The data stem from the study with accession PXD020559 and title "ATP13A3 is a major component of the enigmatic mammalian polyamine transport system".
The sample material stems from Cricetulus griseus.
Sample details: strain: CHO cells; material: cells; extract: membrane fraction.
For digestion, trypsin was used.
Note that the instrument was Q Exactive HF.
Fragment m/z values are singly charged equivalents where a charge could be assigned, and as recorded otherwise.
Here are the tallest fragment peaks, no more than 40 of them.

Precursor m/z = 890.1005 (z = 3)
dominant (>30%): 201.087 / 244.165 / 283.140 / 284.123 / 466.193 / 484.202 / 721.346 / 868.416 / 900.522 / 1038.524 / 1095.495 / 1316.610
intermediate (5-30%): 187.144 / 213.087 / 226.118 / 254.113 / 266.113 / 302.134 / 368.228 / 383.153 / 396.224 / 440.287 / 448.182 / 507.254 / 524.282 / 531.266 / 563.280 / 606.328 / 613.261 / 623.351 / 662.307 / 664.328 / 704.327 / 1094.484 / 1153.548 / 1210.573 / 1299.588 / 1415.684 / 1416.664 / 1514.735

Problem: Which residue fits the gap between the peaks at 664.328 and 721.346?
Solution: With a residue mass of 57.021, glycine (G) matches the gap of 57.018.

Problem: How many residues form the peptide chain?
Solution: Peptide length = 25 residues.

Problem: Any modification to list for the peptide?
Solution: Yes, the peptide bears cyclisation to pyroglutamate on the N-terminus.

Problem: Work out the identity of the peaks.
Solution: AE internal = 201.09 | a3 = 226.12 | b3 = 254.11 | PAN internal = 283.14 | AET-H2O internal = 284.12 | AET internal = 302.13 | b4 = 383.15 | PANI internal = 396.22 | IQVV internal = 440.29 | b5-H2O = 466.19 | b5 = 484.20 | PANIQ internal = 524.28 | y5 = 563.28 | b6-H2O = 613.26 | PANIQV internal = 623.35 | y6 = 664.33 | y7-NH3 = 704.33 | y7 = 721.35 | y8 = 868.42 | y10 = 1038.52 | y11 = 1153.55 | y12-NH3 = 1299.59 | y12 = 1316.61 | y13 = 1415.68 | y14 = 1514.74

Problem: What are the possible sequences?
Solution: (pyro)-QAAETFPANIQVVYDGLFGTNTNSK, 0.99

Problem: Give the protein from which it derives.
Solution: Proteasome adapter and scaffold protein ECM29 (Ecpas, A0A9J7JAL6), residues 346 to 370.

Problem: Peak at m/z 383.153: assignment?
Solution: mz=383.153; ion=b4; description=the first 4 residues (QAAE), charge 1+

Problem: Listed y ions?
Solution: y5, y6, y7, y8, y10, y11, y12, y13 and y14.